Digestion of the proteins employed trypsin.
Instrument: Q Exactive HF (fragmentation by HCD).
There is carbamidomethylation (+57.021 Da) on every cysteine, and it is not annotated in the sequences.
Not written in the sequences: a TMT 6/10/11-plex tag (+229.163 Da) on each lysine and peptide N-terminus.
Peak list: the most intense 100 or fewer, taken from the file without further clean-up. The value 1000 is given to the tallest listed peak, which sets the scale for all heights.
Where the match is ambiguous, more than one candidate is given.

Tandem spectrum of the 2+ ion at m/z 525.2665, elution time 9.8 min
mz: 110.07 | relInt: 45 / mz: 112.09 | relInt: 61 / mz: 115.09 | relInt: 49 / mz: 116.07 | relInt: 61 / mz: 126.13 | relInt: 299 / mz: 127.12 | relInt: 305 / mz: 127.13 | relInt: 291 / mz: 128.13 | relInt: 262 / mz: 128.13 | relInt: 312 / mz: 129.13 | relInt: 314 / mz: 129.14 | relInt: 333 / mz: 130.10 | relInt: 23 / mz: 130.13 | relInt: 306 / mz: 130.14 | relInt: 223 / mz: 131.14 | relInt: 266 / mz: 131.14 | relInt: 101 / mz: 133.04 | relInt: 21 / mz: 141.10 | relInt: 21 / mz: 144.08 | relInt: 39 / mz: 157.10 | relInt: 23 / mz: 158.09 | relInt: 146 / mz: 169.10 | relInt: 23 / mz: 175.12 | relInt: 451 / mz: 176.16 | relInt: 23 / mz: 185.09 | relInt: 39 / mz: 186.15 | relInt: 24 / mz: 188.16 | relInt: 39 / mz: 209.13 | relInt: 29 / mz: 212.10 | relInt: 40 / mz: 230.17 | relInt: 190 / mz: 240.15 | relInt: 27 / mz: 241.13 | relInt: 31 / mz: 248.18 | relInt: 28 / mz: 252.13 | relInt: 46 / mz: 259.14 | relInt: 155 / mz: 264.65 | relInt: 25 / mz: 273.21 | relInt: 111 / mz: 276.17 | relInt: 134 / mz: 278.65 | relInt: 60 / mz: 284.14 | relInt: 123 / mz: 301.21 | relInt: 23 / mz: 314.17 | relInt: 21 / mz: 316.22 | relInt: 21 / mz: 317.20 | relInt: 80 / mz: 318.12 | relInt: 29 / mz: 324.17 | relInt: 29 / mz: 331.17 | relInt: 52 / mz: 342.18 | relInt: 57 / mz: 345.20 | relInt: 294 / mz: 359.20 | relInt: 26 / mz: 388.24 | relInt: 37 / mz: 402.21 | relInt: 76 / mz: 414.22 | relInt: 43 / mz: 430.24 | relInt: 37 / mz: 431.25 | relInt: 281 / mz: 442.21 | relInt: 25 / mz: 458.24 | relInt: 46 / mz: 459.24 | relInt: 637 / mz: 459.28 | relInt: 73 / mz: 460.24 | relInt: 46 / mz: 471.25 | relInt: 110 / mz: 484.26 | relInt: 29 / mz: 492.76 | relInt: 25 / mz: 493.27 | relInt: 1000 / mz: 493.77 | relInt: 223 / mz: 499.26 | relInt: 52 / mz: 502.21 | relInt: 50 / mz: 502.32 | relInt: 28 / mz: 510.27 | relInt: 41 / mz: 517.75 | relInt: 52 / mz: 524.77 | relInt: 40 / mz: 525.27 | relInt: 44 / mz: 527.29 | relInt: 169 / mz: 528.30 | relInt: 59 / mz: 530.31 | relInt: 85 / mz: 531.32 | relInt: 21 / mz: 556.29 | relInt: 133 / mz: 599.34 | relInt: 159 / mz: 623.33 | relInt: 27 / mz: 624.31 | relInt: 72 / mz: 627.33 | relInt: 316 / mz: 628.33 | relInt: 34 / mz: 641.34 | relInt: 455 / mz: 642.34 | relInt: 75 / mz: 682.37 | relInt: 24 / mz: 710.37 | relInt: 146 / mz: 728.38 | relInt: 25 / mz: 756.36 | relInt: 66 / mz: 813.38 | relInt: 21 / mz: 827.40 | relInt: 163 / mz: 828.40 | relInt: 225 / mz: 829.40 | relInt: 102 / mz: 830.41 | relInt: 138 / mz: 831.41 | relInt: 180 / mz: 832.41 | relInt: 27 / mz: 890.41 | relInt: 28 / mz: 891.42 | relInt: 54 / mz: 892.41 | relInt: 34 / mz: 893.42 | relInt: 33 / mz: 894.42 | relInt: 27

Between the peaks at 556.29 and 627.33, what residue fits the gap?
gap=71.04; residue=alanine (A); residue mass=71.04

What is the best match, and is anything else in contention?
DNPAM[Oxidation]TR, secure

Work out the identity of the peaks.
y1 175.12
y2 276.17
b1 345.20
b2 459.24
b3 556.29
b4 627.33
y1-NH3 158.09
y2-NH3 259.14
y3-CH4SO 359.20
y4-CH4SO 430.24
y5-CH4SO 527.29
y6-CH4SO 641.34
b2-NH3 442.21
b5-CH4SO 710.37
a1 317.20
a2 431.25
a4 599.34
parent-CH4SO++ 493.27
parent++ 525.27
imm R-NH3 112.09
whole tag 230.17
reporter 126.13
reporter 127.12
reporter 127.13
reporter 128.13
reporter 128.13
reporter 129.13
reporter 129.14
reporter 130.13
reporter 130.14
reporter 131.14
reporter 131.14
b2 13C 460.24
parent-CH4SO++ 13C 493.77
y5-CH4SO 13C 528.30
b4 13C 628.33
y6-CH4SO 13C 642.34

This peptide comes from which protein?
Histidine--tRNA ligase, cytoplasmic (HARS1, P12081), residues 159 to 165.

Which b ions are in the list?
b1, b2, b3 and b4.

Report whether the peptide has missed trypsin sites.
None present.

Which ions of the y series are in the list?
y1 and y2.